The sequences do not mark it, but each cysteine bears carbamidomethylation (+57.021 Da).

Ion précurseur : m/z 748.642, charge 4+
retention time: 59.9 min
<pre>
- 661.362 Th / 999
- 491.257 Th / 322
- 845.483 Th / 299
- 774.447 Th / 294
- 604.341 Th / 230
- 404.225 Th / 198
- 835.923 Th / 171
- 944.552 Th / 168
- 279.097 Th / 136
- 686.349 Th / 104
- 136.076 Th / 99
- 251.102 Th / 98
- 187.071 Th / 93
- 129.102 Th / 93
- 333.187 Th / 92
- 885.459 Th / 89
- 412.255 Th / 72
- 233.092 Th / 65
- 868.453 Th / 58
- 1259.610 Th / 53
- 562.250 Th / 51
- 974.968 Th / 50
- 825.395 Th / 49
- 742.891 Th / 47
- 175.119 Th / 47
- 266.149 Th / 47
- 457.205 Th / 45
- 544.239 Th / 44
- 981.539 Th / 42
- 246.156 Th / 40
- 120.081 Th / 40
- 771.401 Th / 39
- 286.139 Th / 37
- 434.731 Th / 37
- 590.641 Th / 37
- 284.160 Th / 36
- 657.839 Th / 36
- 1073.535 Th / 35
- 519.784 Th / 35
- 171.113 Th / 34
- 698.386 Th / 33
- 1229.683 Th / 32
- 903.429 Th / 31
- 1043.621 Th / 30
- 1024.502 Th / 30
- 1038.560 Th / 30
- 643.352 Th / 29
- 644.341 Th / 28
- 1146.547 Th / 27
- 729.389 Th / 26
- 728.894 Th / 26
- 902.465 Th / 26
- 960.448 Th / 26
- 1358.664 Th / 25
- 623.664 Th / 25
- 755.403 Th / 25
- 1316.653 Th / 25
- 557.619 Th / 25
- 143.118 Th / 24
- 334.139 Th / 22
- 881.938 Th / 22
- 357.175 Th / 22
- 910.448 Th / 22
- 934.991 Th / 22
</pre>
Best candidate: YDPSVKPPFDIGFEGIGEVVALGLSASAR - secure
Modified residues: none; Explained intensity: 76%; Bond coverage: 18 of 28; Protein match: Prostaglandin reductase 3 (PTGR3, Q8N4Q0); Protein's organism: Homo sapiens; Observed mass: 2990.539 Da; Residues whose order the peaks leave open: Y1-D2, P3-V5, K6-D10, I11-G12, F13-G15
Assignments:
y7	661.36
y5	491.26
y9	845.48
y8	774.45
y6	604.34
y4	404.23
y10	944.55
b2	279.10
immonium Y	136.08
a2	251.10
int(EG)	187.07
y3	333.19
int(PSVK)	412.26
b5	562.25
b18^2+	974.97
b15^2+	825.40
y1	175.12
int(PSV-H2O)	266.15
int(PPFD)	457.21
b5-H2O	544.24
y2	246.16
immonium F	120.08
int(DIG)	286.14
int(PSV)	284.16
int(IG)	171.11
y13	1229.68
y11	1043.62
b19^2+	1024.50
y7-H2O	643.35
y7-NH3	644.34
b10	1146.55
b12	1316.65
int(IG-CO)	143.12
int(GFE)	334.14
b16^2+	881.94
int(EGIG)	357.18
b17^2+	910.45

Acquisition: The sample was prepared from Homo sapiens. Peptides were produced with trypsin as the protease. Fragmented by HCD.